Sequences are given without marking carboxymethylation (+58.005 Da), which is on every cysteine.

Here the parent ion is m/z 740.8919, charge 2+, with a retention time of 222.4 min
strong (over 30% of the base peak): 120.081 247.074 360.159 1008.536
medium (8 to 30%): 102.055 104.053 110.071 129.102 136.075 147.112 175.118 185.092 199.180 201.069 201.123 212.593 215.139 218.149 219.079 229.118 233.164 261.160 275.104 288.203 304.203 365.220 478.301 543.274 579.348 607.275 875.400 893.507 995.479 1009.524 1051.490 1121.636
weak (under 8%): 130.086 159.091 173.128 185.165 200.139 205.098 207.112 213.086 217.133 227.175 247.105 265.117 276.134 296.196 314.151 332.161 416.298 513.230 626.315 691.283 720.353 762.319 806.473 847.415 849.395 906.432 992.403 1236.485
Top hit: MDLLDSNLTLFAK, probability 99%
Mods: none | Chemical formula: C66H109N15O21S | Theoretical neutral mass: 1479.7643 Da | Mass error: +3.3 ppm | Matched intensity: 57% | Cleavages seen: 10 of 12 | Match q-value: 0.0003 | Peptide ends: one end was not made by the enzyme
Ion assignments: 147.112 = y1 | 218.149 = y2 | 365.220 = y3 | 478.301 = y4 | 579.348 = y5 | 806.473 = y7 | 893.507 = y8 | 1008.536 = y9 | 247.074 = b2 | 360.159 = b3 | 129.102 = y1-H2O | 130.086 = y1-NH3 | 200.139 = y2-H2O | 201.123 = y2-NH3 | 219.079 = a2 | 332.161 = a3 | 199.180 = int. LL-CO | 215.139 = int. LT | 227.175 = int. LL | 229.118 = int. DL | 233.164 = int. LF-CO | 261.160 = int. LF | 104.053 = M immonium | 120.081 = F immonium

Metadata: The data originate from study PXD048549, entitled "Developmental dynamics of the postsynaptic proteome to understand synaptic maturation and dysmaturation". Species in the dataset: Callithrix jacchus and Mus musculus. Cleaved with trypsin. The mass spectrometer used was Q Exactive HF-X, with HCD as the fragmentation method.